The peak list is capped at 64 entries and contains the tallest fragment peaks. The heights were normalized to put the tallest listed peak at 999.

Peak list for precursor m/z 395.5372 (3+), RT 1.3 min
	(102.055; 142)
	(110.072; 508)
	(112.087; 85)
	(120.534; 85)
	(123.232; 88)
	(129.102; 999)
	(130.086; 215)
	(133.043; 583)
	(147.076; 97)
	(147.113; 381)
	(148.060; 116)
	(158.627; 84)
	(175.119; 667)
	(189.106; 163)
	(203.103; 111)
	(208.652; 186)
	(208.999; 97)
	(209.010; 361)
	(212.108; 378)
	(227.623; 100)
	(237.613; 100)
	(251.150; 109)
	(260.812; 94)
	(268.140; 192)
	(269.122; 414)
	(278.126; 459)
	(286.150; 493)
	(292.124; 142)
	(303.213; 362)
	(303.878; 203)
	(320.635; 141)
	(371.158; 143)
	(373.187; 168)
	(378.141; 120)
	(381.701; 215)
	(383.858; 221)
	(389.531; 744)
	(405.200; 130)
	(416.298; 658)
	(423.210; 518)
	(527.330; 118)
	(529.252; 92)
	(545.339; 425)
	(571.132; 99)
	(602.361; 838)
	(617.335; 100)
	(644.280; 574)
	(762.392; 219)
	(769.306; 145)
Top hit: ERHC(+57.02)GELKR (prob. 99%)
Chemical formula: C47H81N19O15S; Mass error: +1.5 ppm; Share of listed intensity explained: 63%; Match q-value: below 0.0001; Protein: Tumor protein D54 (TPD52L2, O43399); Stretches of unproven order: E1-R2
Peak assignments: 602.361: y5, 389.531: precursor-H2O+++, 175.119: y1, 416.298: y3, 133.043: imm. C(cam), 423.210: b3, 110.072: imm. H, 286.150: b2, 545.339: y4, 269.122: b2-NH3, 212.108: b3++, 303.213: y2, 762.392: y6, 381.701: y6++, 268.140: b2-H2O, 208.652: y3++, 373.187: y6-NH3++, 769.306: b6, 292.124: b4++, 102.055: a1, 320.635: b5++, 405.200: b3-H2O, 527.330: y4-H2O, 203.103: b3-H2O++, 112.087: imm. R-NH3

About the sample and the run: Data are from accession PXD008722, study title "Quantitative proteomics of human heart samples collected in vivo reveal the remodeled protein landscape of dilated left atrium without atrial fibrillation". Sample organism: Homo sapiens. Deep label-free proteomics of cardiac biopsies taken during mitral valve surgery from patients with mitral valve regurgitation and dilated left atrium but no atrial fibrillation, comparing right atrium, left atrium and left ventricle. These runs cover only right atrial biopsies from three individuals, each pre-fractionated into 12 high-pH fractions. Experimental condition: material: right atrium biopsy; clinical group: mitral valve regurgitation; fraction: 6. Peptides were produced with trypsin as the protease. Fragment spectra were generated by HCD and measured on Q Exactive.